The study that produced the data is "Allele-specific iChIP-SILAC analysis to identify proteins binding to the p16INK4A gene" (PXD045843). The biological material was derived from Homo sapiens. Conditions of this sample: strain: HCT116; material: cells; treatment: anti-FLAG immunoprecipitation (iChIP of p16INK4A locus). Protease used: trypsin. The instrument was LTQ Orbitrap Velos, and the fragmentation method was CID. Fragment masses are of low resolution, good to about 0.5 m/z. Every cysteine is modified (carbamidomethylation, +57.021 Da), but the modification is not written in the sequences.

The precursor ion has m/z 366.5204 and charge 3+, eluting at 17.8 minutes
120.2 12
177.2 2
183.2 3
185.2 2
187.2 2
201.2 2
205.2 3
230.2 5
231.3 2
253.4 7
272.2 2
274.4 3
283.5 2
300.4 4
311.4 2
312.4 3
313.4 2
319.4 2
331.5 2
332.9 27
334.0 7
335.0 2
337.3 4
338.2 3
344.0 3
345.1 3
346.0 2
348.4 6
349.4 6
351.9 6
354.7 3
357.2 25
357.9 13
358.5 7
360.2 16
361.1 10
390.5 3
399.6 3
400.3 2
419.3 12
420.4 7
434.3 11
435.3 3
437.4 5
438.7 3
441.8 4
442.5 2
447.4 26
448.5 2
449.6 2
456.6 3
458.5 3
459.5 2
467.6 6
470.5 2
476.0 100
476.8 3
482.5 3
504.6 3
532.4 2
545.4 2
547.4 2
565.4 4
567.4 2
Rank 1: FGNDVQHFK(+6.02), probability 99%
PTMs: a heavy SILAC label on K9; Chemical formula: C44[13C]6H70N14O14; Calculated monoisotopic mass: 1096.5397 Da; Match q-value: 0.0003; Source protein: Growth factor receptor-bound protein 2 (GRB2, P62993); Protein positions: 101-109; Neutral mass: 1096.539 Da; Order not shown by the fragments: N3-D4, F8-K9
Peak labels: y8 2+ 476.0, y5 2+ 332.9, y7 2+ 447.4, imm. F 120.2, y3-H2O 419.3, b4 434.3, y3 437.4, y4 565.4, y2 300.4, b2 205.2, b4 13C 435.3